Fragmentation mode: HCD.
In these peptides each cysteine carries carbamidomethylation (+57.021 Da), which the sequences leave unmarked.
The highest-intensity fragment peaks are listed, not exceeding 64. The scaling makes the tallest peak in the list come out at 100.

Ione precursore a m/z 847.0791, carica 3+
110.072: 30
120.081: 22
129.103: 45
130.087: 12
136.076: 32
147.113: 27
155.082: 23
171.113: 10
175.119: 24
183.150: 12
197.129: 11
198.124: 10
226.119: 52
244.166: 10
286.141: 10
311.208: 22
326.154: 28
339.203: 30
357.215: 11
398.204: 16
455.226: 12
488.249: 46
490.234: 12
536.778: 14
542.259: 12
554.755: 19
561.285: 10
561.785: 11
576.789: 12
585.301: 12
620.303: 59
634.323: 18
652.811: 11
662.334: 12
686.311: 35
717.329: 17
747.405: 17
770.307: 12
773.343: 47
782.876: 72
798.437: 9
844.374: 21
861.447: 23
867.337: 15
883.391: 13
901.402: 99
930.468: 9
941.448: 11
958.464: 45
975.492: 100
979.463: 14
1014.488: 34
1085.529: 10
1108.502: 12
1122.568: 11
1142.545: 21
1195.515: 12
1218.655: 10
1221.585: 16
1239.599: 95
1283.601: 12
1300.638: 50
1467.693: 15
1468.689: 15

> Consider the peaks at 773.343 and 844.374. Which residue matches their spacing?
The peaks are 71.031 apart, matching alanine (A) with residue mass 71.037.

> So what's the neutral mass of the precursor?
M = (m/z − 1.00728) × 3 = 2538.215 Da.

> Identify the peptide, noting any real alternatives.
KVNEYLNNPPMPGALGASGSSGHEL (99%)

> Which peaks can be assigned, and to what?
ion	m/z
y3	398.204
y4	455.226
y5	542.259
y7	686.311
y8	773.343
y9	844.374
y10	901.402
y11	1014.488
y12	1085.529
y13	1142.545
y14	1239.599
y14++	620.303
y16	1467.693
y17++	782.876
b5	634.323
b6	747.405
b7	861.447
b8	975.492
b8++	488.249
b9++	536.778
b10++	585.301
b11	1300.638
y10-H2O	883.391
y14-H2O	1221.585
b8-NH3	958.464
b10-NH3++	576.789
b11-NH3	1283.601
PG internal	155.082
LG internal	171.113
PGA internal	226.119
PPM internal	326.154
PGAL internal	339.203
imm. H	110.072
imm. Y	136.076
y16 iso1	1468.689

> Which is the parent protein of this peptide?
Proteasomal ubiquitin receptor ADRM1 (ADRM1, Q16186), residues 123 to 147.

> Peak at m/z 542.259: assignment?
m/z 542.259, ion y5, the last 5 residues (SGHEL), charge 1+.

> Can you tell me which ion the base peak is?
The m/z 975.492 peak is b8, meaning the first 8 residues (KVNEYLNN), charge 1+.